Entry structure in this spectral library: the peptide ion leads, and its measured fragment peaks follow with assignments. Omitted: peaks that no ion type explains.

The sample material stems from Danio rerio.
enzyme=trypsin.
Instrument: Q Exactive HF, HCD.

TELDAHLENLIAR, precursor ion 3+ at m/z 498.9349
Masse 175.119, Int. 21 (y(1))
Masse 203.102, Int. 100 (a(2))
Masse 231.097, Int. 76 (b(2))
Masse 359.240, Int. 24 (y(3))
Masse 483.280, Int. 82 (y(8)++)
Masse 576.312, Int. 39 (y(10)++)
Masse 586.367, Int. 39 (y(5))
Masse 632.851, Int. 87 (y(11)++)
Masse 715.415, Int. 57 (y(6))
Masse 828.491, Int. 98 (y(7))
How sure: 0.99

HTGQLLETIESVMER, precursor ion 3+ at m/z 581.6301
Masse 175.120, Int. 16 (y(1))
Masse 187.145, Int. 17 (int(TI-CO))
Masse 215.140, Int. 14 (int(TI))
Masse 243.134, Int. 11 (int(LE))
Masse 304.164, Int. 10 (y(2))
Masse 325.686, Int. 10 (b(6)++)
Masse 424.196, Int. 27 (b(4))
Masse 431.724, Int. 11 (b(8)-H2O++)
Masse 435.203, Int. 28 (y(3))
Masse 440.729, Int. 13 (b(8)++)
Masse 509.285, Int. 11 (a(5))
Masse 534.275, Int. 16 (y(4))
Masse 537.278, Int. 70 (b(5))
Masse 621.304, Int. 63 (y(5))
Masse 650.361, Int. 35 (b(6))
Masse 732.336, Int. 21 (y(6)-H2O)
Masse 750.347, Int. 100 (y(6))
Masse 779.411, Int. 33 (b(7))
Masse 862.434, Int. 33 (b(8)-H2O)
Masse 863.428, Int. 33 (y(7))
Masse 880.444, Int. 14 (b(8))
Masse 964.475, Int. 22 (y(8))
Masse 1093.503, Int. 10 (y(9))
How sure: 0.99

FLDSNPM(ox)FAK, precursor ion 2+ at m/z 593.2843
Masse 147.113, Int. 5 (y(1))
Masse 201.123, Int. 2 (y(2)-NH3)
Masse 203.067, Int. 2 (int(DS))
Masse 218.150, Int. 4 (y(2))
Masse 229.119, Int. 4 (int(LD))
Masse 233.165, Int. 100 (a(2))
Masse 245.097, Int. 4 (int(PM(ox)))
Masse 261.163, Int. 20 (b(2))
Masse 317.110, Int. 2 (int(DSN))
Masse 365.219, Int. 8 (y(3))
Masse 376.187, Int. 10 (b(3))
Masse 392.164, Int. 4 (int(PM(ox)F))
Masse 463.205, Int. 3 (y(8)++)
Masse 512.256, Int. 2 (y(4))
Masse 545.310, Int. 17 (y(5)-CH4SO)
Masse 560.242, Int. 1 (b(5)-NH3)
Masse 609.307, Int. 37 (y(5))
Masse 659.349, Int. 3 (y(6)-CH4SO)
Masse 723.350, Int. 7 (y(6))
Masse 746.385, Int. 10 (y(7)-CH4SO)
Masse 810.381, Int. 19 (y(7))
Masse 861.411, Int. 49 (y(8)-CH4SO)
Masse 907.400, Int. 5 (y(8)-H2O)
Masse 925.409, Int. 70 (y(8))
Masse 974.496, Int. 8 (y(9)-CH4SO)
Masse 1038.497, Int. 10 (y(9))
How sure: 0.99